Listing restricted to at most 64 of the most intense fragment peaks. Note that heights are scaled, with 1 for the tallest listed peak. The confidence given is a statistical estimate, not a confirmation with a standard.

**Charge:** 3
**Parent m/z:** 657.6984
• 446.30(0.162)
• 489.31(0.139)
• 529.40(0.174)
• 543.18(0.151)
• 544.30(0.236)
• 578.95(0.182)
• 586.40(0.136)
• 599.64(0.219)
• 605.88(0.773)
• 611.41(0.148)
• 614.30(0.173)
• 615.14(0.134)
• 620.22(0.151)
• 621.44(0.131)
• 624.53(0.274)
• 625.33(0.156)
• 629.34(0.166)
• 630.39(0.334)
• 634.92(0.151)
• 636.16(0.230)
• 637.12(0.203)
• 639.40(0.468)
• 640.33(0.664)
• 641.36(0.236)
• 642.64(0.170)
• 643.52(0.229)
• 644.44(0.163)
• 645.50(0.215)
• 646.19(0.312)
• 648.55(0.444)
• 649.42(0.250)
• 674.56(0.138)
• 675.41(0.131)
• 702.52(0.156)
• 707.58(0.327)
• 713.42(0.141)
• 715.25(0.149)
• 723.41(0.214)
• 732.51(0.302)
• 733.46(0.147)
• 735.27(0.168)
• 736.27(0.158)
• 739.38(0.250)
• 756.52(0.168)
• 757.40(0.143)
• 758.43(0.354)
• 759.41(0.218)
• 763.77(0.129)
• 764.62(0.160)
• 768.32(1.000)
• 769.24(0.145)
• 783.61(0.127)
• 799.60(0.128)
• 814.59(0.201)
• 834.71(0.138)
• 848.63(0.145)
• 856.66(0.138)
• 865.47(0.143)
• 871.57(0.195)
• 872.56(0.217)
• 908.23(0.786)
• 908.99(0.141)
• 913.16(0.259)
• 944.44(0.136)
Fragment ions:
544.30,y5
643.52,y6
674.56,y12++
723.41,b7
758.43,y7
759.41,y7 iso1
856.66,b16++
871.57,y8
908.23,y16++
913.16,b17++
Candidate: GVPQIEVTFEIDVNGILK [highly likely]
Explained intensity: 19%; Bond coverage: 9 of 17; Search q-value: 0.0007; Observed mass: 1970.073 Da

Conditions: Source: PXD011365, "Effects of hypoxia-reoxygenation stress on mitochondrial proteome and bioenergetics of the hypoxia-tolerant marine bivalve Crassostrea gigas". Sample source (organism): Magallana gigas. Experimental condition: material: gill mitochondria; extract: phosphoprotein-enriched mitochondrial proteins. Enzyme: trypsin. Fragment m/z values are accurate only to about 0.5.